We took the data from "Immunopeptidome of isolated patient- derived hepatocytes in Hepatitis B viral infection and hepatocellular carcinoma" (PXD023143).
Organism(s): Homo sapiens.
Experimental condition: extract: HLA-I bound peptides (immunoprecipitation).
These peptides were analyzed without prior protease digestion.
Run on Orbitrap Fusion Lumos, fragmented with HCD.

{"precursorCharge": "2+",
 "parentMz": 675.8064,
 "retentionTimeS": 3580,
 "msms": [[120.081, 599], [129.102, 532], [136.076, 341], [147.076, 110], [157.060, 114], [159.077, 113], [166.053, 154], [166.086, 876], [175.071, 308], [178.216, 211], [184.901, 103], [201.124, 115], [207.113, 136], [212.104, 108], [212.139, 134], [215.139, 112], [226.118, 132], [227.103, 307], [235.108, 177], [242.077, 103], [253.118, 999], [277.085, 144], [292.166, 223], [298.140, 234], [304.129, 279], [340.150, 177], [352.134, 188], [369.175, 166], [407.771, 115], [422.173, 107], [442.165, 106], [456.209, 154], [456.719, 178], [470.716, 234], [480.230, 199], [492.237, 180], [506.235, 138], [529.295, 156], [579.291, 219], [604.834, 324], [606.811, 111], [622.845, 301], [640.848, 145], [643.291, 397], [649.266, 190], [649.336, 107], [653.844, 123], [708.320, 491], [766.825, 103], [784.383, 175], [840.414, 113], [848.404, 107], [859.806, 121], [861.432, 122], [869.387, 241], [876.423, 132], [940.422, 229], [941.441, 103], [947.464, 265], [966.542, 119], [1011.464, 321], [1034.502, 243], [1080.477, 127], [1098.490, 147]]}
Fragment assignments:
y1: 166.086
y2: 253.118
y3: 340.150
y7: 708.320
b2: 292.166
b5: 643.291
b7: 869.387
b8: 940.422
b8++: 470.716
b9: 1011.464
b9++: 506.235
b10: 1098.490
y2-H2O: 235.108
b3-NH3: 422.173
b5-CH4SO: 579.291
b8-CH4SO: 876.423
b9-CH4SO: 947.464
b10-H2O: 1080.477
int. SS-CO: 147.076
int. SS-H2O: 157.060
int. AS: 159.077
int. SS: 175.071
int. PE: 227.103
int. PEA: 298.140
int. M(ox)GF: 352.134
int. PEAA: 369.175
int. PEAAS: 456.209
int. KM(ox)GF: 480.230
imm F: 120.081
imm Y: 136.076
Candidate: YKM(ox)GFPEAASSF
Assignment confidence: 0.98
Next best: nothing close
Modified residues: oxidation on M3; Calculated monoisotopic mass: 1349.5962 Da; Mass error: +1.5 ppm; Matched intensity: 60%; Bond coverage: 7 of 11; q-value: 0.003; Source protein: Sterol carrier protein 2 (SCP2, P22307); Protein positions: 403-414; Organism: Homo sapiens; Precursor neutral mass: 1349.598 Da